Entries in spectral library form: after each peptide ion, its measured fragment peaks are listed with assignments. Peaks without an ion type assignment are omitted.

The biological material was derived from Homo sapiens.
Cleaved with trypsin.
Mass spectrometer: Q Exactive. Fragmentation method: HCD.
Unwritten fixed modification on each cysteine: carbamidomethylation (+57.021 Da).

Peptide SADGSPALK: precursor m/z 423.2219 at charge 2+
129.102 / 24 [y1-H2O]
130.086 / 24 [y1-NH3]
131.081 / 100 [a2]
141.066 / 3 [b2-H2O]
147.113 / 28 [y1]
159.076 / 32 [b2]
169.097 / 7 [int(PA)]
187.071 / 3 [int(AD)]
242.186 / 2 [y2-H2O]
260.087 / 3 [int(DGS)]
260.197 / 8 [y2]
274.103 / 4 [b3]
282.181 / 7 [int(PAL)]
313.150 / 3 [int(GSPA)]
428.286 / 30 [y4]
515.319 / 4 [y5]
554.328 / 3 [y6-H2O]
572.339 / 26 [y6]
669.356 / 8 [y7-H2O]
687.366 / 64 [y7]
740.393 / 1 [y8-H2O]
758.405 / 5 [y8]
Match confidence: near certain, 99%

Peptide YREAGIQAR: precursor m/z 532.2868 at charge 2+
101.071 / 21 [immonium Q]
102.055 / 24 [immonium E]
112.087 / 15 [immonium R-NH3]
136.076 / 66 [immonium Y]
158.092 / 20 [y1-NH3]
175.119 / 70 [y1]
303.145 / 57 [b2-NH3]
442.238 / 30 [y8-NH3++]
523.276 / 16 [p-H2O++]
523.773 / 35 [p-NH3++]
544.322 / 30 [y5]
577.271 / 20 [b5]
615.358 / 53 [y6]
662.359 / 28 [a6]
690.355 / 89 [b6]
744.398 / 100 [y7]
818.413 / 39 [b7]
861.455 / 37 [a8]
883.473 / 26 [y8-NH3]
889.452 / 22 [b8]
Match confidence: near certain, 99%